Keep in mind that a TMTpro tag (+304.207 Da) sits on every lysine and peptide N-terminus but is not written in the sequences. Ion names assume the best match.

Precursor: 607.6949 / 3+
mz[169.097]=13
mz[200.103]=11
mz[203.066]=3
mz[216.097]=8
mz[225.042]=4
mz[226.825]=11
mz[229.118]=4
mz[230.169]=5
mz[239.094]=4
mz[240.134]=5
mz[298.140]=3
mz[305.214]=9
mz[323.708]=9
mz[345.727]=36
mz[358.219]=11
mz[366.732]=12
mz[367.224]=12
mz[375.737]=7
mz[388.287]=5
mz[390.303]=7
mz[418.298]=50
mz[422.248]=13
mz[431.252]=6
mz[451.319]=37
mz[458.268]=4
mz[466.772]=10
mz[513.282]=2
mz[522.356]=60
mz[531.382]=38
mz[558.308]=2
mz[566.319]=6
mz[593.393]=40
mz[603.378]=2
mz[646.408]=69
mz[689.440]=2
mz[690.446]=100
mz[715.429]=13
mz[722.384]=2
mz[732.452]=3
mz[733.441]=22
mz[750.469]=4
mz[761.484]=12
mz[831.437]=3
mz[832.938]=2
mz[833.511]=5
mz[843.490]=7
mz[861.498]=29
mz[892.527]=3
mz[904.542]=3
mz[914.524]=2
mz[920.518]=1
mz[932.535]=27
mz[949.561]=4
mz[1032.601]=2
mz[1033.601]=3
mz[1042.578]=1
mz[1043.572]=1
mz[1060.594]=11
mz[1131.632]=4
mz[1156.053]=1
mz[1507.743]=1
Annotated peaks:
y1+ +K 451.319
y2+ +A 522.356
y3+ +A 593.393
y4+ +P 690.446
y4++ 345.727
y5+ +A 761.484
b1+ +I 418.298
b2+ +L 531.382
b3+ +D 646.408
b4+ +S 733.441
b5+ +Q 861.498
b6+ +A 932.535
b7+ +Q 1060.594
b8+ +A 1131.632
b4-H2O+ 715.429
b5-H2O+ 843.490
b6-H2O+ 914.524
b7-H2O+ 1042.578
b7-NH3+ 1043.572
a1+ 390.303
a6+ 904.542
a7+ 1032.601
internal AP 169.097
internal QA 200.103
internal DS 203.066
internal SQ 216.097
internal LD 229.118
internal APA 240.134
cleaved tag 305.214
Peptide call: ILDSQAQAPAAK 99%
Error: -1.3 ppm
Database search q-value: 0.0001
Source protein: Uncharacterized protein (Bd2687, Q6MJT1)
Measured neutral mass: 1820.063 Da
Stretches of unproven order: none

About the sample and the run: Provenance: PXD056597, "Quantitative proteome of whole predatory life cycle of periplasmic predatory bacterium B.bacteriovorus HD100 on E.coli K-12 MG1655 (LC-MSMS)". Organism of origin: Bdellovibrio bacteriovorus HD100. Sample conditions: strain: HD100 and K-12 MG1655; material: cell pellet; genotype: wild type; medium: Ca/HEPES buffer. enzyme=trypsin. Data were collected on Orbitrap Fusion Lumos.